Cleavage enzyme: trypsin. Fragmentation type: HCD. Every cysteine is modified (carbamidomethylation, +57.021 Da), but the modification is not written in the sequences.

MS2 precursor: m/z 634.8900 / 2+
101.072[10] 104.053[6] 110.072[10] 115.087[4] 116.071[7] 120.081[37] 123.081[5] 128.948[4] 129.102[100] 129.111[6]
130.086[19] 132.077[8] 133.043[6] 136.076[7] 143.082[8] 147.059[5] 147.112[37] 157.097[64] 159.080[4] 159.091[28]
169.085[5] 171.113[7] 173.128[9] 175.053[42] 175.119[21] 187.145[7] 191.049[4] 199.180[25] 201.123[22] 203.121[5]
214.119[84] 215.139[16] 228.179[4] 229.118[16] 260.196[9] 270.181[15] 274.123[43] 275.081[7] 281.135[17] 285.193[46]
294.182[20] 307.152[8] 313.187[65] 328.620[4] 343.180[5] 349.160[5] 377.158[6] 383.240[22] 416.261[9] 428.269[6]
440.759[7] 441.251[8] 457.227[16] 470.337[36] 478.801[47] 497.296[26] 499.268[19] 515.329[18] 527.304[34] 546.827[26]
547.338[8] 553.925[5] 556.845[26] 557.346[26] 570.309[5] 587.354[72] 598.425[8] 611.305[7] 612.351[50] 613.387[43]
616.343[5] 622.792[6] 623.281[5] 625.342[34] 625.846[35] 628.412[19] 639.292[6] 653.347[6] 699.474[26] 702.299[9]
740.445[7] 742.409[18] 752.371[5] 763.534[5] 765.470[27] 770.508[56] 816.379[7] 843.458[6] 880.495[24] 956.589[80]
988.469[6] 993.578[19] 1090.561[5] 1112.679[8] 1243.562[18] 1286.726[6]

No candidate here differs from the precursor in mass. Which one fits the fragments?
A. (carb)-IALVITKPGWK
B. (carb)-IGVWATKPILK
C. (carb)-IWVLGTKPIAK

The answer is (carb)-IGVWATKPILK, option B. b and y ions matched in the spectrum: 4 for A, 15 for B and 6 for C.

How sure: 0.99
Peak identities: 129.10: a1 | 130.09: y1-NH3 | 147.11: y1 | 157.10: b1 | 159.09: W immonium | 214.12: b2 | 260.20: y2 | 285.19: a3 | 313.19: b3 | 470.34: y4 | 478.80: y8++ | 499.27: b4 | 556.85: y10++ | 557.35: y10++ iso1 | 570.31: b5 | 598.43: y5 | 653.35: b6-H2O | 699.47: y6 | 770.51: y7 | 956.59: y8 | 1112.68: y10